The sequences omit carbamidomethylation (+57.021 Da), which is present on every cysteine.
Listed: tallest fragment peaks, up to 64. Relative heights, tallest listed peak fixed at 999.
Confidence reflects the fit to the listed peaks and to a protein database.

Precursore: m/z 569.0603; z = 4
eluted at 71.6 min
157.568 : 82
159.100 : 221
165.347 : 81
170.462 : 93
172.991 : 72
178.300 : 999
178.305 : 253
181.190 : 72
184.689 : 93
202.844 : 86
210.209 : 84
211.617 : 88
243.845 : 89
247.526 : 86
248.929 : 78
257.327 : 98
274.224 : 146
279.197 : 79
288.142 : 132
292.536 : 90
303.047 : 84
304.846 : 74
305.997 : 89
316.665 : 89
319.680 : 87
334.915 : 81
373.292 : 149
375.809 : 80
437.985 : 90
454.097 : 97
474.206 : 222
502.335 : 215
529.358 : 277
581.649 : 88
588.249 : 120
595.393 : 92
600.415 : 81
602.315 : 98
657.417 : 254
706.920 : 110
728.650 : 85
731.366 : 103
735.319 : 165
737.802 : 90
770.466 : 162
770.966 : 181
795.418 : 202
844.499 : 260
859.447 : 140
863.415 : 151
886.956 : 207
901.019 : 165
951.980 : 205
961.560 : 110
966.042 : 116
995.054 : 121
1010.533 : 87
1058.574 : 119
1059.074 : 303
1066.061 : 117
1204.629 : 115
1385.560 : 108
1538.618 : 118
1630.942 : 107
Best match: KKVEAQLQELQVKFNEGER
P(correct): 99%
Modifications: none | Precursor mass error: -2.4 ppm | Matched intensity: 28% | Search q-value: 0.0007 | Species: Homo sapiens | Residues the ladder does not order: A5-E9, L10-V12, E16-G17
Matched peaks:
159.100	z1
274.224	c2
288.142	z2
373.292	c3
474.206	z4
502.335	c4
588.249	z5
602.315	z10 2+
735.319	z6
770.466	c13 2+
770.966	c13 2+ 13C
863.415	z7
886.956	z15 2+
901.019	c15 2+
1058.574	c18 2+
1204.629	z10+H

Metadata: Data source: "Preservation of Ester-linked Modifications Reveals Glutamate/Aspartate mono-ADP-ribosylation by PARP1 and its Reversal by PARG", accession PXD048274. The sample was sourced from Homo sapiens. Sample details: strain: U2OS; material: cells; genotype: HPF1 knockout; treatment: hydrogen peroxide; dose: 2 mM; time: 10 min; extract: whole cell lysate, mono-ADP-ribose peptide enrichment. Cleaved with trypsin. The measurements used Orbitrap Fusion Lumos as the mass spectrometer and ETD for fragmentation.